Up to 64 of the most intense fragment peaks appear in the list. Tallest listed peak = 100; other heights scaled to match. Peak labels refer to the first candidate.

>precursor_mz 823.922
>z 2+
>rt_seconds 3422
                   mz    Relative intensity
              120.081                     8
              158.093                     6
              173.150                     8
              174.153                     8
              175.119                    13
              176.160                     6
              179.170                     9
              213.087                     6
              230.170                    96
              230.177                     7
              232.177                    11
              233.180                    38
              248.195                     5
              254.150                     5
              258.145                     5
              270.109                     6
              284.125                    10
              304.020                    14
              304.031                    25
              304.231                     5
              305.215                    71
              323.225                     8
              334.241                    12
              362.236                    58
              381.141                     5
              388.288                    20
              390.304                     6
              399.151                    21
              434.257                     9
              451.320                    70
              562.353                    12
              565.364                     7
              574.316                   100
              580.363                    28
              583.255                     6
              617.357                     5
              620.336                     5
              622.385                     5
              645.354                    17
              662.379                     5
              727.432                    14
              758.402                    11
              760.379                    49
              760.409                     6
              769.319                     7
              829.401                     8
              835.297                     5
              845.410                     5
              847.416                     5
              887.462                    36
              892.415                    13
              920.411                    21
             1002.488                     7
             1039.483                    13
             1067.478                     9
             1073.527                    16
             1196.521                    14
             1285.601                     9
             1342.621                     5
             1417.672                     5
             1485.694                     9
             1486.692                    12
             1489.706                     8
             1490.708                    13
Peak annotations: immonium F at 120.081 | internal PD at 213.087 | internal PDA at 284.125 | whole tag at 305.215 | a1 at 334.241 | b1 at 362.236 | internal PDAD at 399.151 | y1 at 451.320 | y2-H2O at 562.353 | b3 at 574.316 | y2 at 580.363 | a4 at 617.357 | b4 at 645.354 | y3 at 727.432 | b5 at 760.379 | y4 at 887.462 | a6 at 892.415 | b6 at 920.411 | y5 at 1002.488 | a7 at 1039.483 | b7 at 1067.478 | y6 at 1073.527 | b8 at 1196.521 | y8 at 1285.601
Peptide: (+304.21)-GPDADC(+57.02)FEK(+304.21)
Match probability: 99%
Formula: C59[13C]14H113N13[15N]4O23S; Calculated mass: 1645.8267 Da; Backbone bonds with an ion: 7 of 8; Neutral mass: 1645.829 Da; Termini: one end was not made by the enzyme

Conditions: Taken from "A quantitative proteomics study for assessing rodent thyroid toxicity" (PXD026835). This sample is of Rattus norvegicus origin. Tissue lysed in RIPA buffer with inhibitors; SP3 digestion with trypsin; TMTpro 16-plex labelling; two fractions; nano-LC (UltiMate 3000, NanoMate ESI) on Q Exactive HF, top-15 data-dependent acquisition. The sample: strain: Wistar (RjHan:WI), male; material: liver; fraction: 1. Protease used: trypsin. The instrument was Q Exactive HF, and the fragmentation method was HCD.